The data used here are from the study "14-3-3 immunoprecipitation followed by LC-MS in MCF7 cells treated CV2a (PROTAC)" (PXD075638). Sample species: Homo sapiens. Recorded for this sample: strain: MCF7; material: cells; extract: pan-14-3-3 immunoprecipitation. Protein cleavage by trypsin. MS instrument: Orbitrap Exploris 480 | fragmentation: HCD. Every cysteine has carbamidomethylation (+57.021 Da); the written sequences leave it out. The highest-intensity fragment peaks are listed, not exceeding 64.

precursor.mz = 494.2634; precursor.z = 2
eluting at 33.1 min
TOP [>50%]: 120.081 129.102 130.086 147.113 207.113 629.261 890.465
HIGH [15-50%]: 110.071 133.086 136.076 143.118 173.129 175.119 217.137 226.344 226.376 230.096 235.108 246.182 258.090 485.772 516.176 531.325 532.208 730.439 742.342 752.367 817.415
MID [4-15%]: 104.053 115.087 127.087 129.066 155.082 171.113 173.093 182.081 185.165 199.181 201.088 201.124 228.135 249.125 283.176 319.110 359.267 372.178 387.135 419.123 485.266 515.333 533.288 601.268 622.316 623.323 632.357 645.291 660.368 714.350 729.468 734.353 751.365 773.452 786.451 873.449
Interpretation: PCEEILVK, 99%
Elemental formula: C43H74N10O14S; Mass error: +1.6 ppm; Intensity explained: 44%; Cleavages seen: 7 of 7; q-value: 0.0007; Taxon: Homo sapiens; Precursor neutral mass: 986.512 Da; Specificity: one end was not made by the enzyme
Peak assignments:
ion	m/z
y1	147.11
y7	890.47
y1-H2O	129.10
b5	629.26
y1-NH3	130.09
b4	516.18
y6	730.44
b6	742.34
b2	258.09
y2	246.18
a2	230.10
internal-CEEI	532.21
internal-CEE	419.12
b3	387.14
a5	601.27
a6	714.35
y3	359.27
internal-EEI	372.18
y7-NH3	873.45